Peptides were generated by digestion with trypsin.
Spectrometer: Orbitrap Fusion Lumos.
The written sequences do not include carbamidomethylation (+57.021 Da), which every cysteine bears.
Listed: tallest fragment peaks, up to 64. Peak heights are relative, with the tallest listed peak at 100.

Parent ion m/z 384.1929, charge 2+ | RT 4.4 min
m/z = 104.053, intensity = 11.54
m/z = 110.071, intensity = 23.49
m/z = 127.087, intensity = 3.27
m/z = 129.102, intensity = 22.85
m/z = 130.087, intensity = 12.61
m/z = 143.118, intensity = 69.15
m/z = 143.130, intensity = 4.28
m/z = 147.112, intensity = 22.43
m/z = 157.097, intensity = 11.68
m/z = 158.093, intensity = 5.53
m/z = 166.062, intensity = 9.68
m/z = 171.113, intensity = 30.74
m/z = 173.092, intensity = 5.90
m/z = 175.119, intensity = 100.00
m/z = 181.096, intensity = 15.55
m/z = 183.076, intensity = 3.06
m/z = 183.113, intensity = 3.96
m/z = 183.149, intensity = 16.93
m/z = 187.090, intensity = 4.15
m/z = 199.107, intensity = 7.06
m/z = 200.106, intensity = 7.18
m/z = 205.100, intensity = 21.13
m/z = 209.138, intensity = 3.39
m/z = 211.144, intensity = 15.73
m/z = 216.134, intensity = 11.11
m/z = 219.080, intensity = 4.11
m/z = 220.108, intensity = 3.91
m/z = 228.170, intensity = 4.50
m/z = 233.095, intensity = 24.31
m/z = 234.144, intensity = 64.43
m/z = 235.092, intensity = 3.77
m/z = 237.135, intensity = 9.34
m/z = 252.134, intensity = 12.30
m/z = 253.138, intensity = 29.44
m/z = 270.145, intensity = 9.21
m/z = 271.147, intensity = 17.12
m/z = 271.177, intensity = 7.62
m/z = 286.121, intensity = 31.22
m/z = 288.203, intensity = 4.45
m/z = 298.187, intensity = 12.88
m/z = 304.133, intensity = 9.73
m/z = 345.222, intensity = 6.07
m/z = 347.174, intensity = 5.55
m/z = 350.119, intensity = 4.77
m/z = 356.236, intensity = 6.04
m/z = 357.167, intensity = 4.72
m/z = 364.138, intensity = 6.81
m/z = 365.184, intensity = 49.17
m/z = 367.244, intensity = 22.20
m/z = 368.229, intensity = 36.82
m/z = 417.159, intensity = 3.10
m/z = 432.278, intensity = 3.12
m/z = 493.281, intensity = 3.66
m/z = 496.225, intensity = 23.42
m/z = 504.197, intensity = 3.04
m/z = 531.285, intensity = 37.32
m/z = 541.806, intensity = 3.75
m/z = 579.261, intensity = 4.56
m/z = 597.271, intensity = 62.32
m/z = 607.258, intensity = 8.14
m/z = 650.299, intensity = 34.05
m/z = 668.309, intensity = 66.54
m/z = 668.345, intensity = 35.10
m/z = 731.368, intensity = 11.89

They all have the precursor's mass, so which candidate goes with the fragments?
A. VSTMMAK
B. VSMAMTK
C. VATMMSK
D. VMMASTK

C (VATMMSK).

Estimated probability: 0.99
Annotated peaks: y1 at 147.112; y2 at 234.144; y3 at 365.184; y4 at 496.225; y5 at 597.271; y6 at 668.309; b2 at 171.113; y1-H2O at 129.102; y1-NH3 at 130.087; y2-H2O at 216.134; y3-H2O at 347.174; y5-H2O at 579.261; y6-H2O at 650.299; a2 at 143.118; internal-AT at 173.092; internal-TM-CO at 205.100; internal-MS at 219.080; internal-TM at 233.095; internal-ATM-H2O at 286.121; internal-ATM at 304.133; internal-MMS at 350.119; internal-TMM at 364.138; imm(M) at 104.053